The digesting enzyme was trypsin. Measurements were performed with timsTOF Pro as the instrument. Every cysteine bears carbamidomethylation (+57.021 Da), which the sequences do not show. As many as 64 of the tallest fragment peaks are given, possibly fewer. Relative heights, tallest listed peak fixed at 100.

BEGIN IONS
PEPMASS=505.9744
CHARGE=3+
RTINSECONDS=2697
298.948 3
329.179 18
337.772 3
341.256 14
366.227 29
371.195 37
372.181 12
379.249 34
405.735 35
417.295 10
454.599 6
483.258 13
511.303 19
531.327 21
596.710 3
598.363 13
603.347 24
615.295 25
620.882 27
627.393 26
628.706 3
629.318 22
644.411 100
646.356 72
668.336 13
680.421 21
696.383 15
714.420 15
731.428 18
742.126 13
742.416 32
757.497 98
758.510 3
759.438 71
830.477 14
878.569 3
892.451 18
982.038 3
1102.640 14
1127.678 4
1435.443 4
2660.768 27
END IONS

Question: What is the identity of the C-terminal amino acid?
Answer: Arginine, written R.

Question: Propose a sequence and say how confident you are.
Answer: KFLEQILLDLKR (confidence 0.90)

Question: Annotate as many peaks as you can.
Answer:
mz,ion
371.20,int. LEQ
379.25,y6++
531.33,y4
598.36,b10-H2O++
620.88,y10++
627.39,y5-NH3
629.32,b5-NH3
644.41,y5
646.36,b5
742.42,b6-NH3
757.50,y6
759.44,b6
1127.68,y9

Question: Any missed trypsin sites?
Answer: Missed sites: 2, after K1 and K11.

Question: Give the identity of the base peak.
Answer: At m/z 644.411 the ion is y5, which denotes the last 5 residues (LDLKR), charge 1+.